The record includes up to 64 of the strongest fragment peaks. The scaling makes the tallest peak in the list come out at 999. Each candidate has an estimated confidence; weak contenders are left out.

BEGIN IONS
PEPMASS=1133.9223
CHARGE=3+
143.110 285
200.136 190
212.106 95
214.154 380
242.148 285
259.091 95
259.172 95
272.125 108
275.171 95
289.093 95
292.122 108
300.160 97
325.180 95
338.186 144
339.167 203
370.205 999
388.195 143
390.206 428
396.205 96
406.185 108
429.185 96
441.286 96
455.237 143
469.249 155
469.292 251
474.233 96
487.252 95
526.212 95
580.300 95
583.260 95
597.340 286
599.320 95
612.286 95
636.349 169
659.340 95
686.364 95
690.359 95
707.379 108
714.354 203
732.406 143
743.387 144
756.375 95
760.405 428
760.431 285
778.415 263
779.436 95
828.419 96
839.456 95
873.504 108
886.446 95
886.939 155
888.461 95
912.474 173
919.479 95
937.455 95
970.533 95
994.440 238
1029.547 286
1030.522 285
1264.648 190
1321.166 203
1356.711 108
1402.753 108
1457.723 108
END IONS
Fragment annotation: 275.171 y(3) +AGK, 390.206 y(4) +D, 636.349 y(6) +FV, 707.379 y(7) +A, 778.415 y(8) +A, 886.446 y(18)^2+, 242.148 b(2) +[Carbamidomethyl]-IA, 370.205 b(3) +Q, 597.340 b(5) +VQ, 760.405 b(6) +Y, 873.504 b(7) +L, 690.359 y(7)-17, 1457.723 y(28)-17^2+, 580.300 b(5)-17, 743.387 b(6)-17, 214.154 a(2), 732.406 a(6), 272.125 VDG internal, 300.160 GLE internal
Proposed peptide: [Carbamidomethyl]-IAQVQYLVDGLEEIGVVC[Carbamidomethyl]QQAGGHAAFVDAGK (tentative, 40%)

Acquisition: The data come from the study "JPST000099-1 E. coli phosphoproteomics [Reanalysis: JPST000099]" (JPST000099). Sample organism: Escherichia coli. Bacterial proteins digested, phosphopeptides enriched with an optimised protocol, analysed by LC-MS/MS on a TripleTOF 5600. Sample conditions: extract: phosphopeptide enrichment. Enzymatic digestion was performed using trypsin. MS instrument: TripleTOF 5600.